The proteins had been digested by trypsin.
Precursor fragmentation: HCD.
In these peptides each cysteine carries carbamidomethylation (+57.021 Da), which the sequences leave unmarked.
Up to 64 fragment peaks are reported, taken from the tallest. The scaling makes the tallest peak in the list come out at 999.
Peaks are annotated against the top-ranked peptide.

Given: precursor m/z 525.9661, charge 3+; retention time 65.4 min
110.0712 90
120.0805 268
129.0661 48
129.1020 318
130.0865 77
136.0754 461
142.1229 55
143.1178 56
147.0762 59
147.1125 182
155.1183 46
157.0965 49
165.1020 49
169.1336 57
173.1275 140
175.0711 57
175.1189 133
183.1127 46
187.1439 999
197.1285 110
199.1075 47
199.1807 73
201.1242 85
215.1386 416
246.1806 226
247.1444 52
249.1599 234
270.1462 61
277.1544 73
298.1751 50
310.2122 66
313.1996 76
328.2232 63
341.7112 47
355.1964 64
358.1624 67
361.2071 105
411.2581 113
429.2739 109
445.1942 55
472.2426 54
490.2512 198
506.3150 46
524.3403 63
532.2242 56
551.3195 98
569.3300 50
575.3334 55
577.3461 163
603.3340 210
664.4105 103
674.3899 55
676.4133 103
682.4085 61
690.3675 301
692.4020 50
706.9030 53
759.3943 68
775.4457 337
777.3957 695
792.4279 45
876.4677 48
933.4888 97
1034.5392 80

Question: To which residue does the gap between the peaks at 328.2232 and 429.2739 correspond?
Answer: The match is threonine (T): gap 101.0507, residue mass 101.0477.

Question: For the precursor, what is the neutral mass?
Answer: 1574.876 Da, calculated as (m/z − 1.00728) × 3.

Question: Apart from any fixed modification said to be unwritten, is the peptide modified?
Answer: No, there is none to report.

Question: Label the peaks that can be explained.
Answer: 147.11: y1 | 246.18: y2 | 361.21: y3 | 490.25: y4 | 603.33: y5 | 690.37: y6 | 777.40: y7 | 876.47: y8 | 933.49: y9 | 1034.54: y10 | 215.14: b2 | 328.22: b3 | 429.27: b4 | 129.10: y1-H2O | 130.09: y1-NH3 | 472.24: y4-H2O | 759.39: y7-H2O | 197.13: b2-H2O | 310.21: b3-H2O | 411.26: b4-H2O | 524.34: b5-H2O | 682.41: b7-H2O | 187.14: a2 | 147.08: int(SS-CO) | 157.10: int(GV) | 173.13: int(SL-CO) | 175.07: int(SS) | 183.11: int(SL-H2O) | 201.12: int(SL) | 358.16: int(LED) | 445.19: int(SLED)

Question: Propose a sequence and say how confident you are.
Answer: TILTLTGVSSLEDVK (0.99)

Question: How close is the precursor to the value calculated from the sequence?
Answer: From the calculated m/z, 525.9662, an error of -0.1 ppm follows.

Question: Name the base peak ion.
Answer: Ion: a2. m/z: 187.1439. Corresponds to the first 2 residues (TI), charge 1+, minus CO.

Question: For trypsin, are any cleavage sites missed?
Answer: There are none.

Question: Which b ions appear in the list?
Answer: b2, b3 and b4.